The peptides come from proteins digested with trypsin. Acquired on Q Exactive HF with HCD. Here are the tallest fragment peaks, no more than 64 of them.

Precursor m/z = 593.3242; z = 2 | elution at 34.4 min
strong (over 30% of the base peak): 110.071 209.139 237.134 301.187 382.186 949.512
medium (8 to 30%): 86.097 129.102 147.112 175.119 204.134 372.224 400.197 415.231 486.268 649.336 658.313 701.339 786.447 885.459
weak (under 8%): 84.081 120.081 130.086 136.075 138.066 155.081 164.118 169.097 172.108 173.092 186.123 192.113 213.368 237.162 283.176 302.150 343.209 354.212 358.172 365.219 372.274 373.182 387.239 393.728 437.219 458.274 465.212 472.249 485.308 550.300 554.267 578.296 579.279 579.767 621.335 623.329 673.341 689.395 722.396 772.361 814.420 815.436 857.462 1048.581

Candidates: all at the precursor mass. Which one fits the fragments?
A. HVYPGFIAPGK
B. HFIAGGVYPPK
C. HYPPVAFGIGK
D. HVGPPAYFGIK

Best fit: A

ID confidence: 99%
Annotation: 84.081 -> imm. K-NH3, 86.097 -> imm. L/I, 110.071 -> imm. H, 120.081 -> imm. F, 129.102 -> y1-H2O, 130.086 -> y1-NH3, 136.075 -> imm. Y, 147.112 -> y1, 155.081 -> internal PG, 169.097 -> internal AP, 186.123 -> y2-H2O, 204.134 -> y2, 209.139 -> a2, 237.134 -> b2, 283.176 -> y3-H2O, 301.187 -> y3, 302.150 -> internal PGF, 354.212 -> y4-H2O, 372.224 -> y4, 382.186 -> b3-H2O, 393.728 -> y8^2, 400.197 -> b3, 415.231 -> internal PGFI, 465.212 -> internal YPGF, 485.308 -> y5, 486.268 -> internal PGFIA, 554.267 -> b5, 673.341 -> a6, 689.395 -> y7, 701.339 -> b6, 786.447 -> y8, 814.420 -> b7, 857.462 -> a8, 885.459 -> b8, 949.512 -> y9, 1048.581 -> y10